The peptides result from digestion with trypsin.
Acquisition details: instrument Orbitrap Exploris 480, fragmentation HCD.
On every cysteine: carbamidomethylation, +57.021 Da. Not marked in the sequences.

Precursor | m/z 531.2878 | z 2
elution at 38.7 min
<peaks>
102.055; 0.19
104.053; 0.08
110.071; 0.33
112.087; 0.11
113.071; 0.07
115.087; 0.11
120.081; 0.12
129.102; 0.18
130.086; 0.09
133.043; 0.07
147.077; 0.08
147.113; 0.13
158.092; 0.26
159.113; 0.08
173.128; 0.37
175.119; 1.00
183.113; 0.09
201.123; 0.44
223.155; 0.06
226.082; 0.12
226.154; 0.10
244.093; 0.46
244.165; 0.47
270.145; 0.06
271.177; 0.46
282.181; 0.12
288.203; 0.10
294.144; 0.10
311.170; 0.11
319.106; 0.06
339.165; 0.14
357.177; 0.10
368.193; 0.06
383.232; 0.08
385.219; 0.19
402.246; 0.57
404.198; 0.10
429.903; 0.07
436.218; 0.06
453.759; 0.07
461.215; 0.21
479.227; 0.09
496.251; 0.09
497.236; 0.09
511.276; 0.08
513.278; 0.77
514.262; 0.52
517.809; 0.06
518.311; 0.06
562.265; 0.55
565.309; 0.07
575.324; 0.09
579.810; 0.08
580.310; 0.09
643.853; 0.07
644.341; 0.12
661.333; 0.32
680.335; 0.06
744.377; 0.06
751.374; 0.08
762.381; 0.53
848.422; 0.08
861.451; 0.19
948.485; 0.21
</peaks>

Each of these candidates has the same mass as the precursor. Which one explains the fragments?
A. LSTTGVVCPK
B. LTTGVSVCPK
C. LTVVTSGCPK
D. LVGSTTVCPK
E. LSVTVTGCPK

Final answer: E, LSVTVTGCPK.

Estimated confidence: very high
Fragment annotation:
ion	m/z
y1-H2O	129.102
y1-NH3	130.086
imm C(cam)	133.043
y1	147.113
a2	173.128
b2-H2O	183.113
b2	201.123
y2-H2O	226.154
y2	244.165
b3-H2O	282.181
int(TGC)	319.106
b4-H2O	383.232
y3	404.198
y4	461.215
y5	562.265
y6	661.333
y7-H2O	744.377
y7	762.381
y8	861.451
y9	948.485